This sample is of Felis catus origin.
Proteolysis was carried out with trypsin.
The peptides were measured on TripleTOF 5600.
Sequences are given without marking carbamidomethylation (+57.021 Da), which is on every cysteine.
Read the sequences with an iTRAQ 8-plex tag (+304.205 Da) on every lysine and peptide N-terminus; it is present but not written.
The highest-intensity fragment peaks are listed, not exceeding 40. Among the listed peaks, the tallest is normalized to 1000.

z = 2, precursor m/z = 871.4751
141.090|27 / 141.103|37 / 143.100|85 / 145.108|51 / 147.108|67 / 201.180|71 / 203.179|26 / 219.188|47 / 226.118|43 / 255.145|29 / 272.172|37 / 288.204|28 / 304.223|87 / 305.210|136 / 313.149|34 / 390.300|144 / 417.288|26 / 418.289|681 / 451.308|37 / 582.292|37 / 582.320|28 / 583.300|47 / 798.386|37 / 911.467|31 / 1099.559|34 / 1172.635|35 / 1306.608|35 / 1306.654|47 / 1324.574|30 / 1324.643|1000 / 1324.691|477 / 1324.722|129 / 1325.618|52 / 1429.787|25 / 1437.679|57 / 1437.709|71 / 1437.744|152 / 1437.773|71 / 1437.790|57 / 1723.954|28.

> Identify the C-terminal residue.
R = arginine.

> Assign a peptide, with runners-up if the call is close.
IPQSTLSEFYPR (99%)

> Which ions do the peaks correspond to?
m/z 226.118: internal-PQ
m/z 255.145: y2-NH3
m/z 272.172: y2
m/z 313.149: internal-PQS
m/z 390.300: a1
m/z 418.289: b1
m/z 582.292: y4
m/z 798.386: y6
m/z 911.467: y7
m/z 1099.559: y9
m/z 1306.654: y11-H2O
m/z 1324.643: y11

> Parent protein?
V-type proton ATPase subunit B, brain isoform (PGM1, A0ABI7ZMF7), residues 653 to 664.